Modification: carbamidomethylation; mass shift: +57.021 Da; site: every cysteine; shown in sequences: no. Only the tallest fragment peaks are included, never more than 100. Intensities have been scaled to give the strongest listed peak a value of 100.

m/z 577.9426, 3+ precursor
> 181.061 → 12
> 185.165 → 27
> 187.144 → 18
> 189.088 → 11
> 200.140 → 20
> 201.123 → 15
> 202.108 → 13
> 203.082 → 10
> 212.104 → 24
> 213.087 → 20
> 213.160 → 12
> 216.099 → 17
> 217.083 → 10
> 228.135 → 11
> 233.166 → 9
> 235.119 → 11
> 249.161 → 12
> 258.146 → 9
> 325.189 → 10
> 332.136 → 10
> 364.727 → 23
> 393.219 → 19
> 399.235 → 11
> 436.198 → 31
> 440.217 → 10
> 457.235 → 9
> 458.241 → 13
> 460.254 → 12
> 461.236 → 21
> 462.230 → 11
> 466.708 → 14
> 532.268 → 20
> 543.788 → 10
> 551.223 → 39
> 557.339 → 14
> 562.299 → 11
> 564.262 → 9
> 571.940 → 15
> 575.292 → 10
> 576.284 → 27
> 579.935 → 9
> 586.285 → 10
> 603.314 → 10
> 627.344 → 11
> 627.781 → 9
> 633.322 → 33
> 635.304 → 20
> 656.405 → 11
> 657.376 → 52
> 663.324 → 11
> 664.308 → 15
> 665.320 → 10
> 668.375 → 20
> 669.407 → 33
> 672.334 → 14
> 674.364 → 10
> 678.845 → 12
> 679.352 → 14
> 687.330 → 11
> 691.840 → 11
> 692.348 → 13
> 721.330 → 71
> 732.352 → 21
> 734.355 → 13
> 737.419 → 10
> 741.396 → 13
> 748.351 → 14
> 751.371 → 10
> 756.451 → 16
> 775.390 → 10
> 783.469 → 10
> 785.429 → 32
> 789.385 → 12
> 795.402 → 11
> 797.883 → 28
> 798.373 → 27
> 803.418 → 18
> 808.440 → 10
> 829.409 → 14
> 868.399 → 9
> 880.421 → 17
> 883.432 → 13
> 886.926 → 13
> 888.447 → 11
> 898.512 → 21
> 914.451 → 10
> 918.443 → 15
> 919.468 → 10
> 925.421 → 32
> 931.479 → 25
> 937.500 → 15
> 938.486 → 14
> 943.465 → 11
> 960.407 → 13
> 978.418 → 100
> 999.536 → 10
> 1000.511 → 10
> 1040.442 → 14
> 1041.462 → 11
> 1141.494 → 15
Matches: {"HPDLKTDGFGIDTCR": 0.99}
Chemical formula: C73H114N22O25S
Theoretical neutral mass: 1730.8046 Da
Error: +0.8 ppm
Share of listed intensity explained: 21%
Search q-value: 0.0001
Source protein: Calpain small subunit 1 (CAPNS1, P04632)
Organism: Homo sapiens
Precursor neutral mass: 1730.806 Da
Stretches of unproven order: T13-R15
Marked peaks: b2+ = 235.119, b3-H2O+ = 332.136, y3+ = 436.198, y4+ = 551.223, p-H2O+++ = 571.940, y11++ = 635.304, y5+ = 664.308, b6-H2O+ = 674.364, y12++ = 691.840, y12++ iso1 = 692.348, y6+ = 721.330, b7-H2O+ = 789.385, y14++ = 797.883, y7+ = 868.399, y8+ = 925.421, y9+ = 1040.442, y10+ = 1141.494

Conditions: Biological source: Homo sapiens. Six colorectal cancer cell lines were exposed to lipopolysaccharide or left untreated to mimic perioperative bacterial product exposure. Their secretomes were split into soluble and extracellular vesicle fractions and profiled by label-free proteomics. Sample details: health: colorectal cancer. The peptides result from digestion with trypsin. Instrument: Q Exactive (fragmentation by HCD).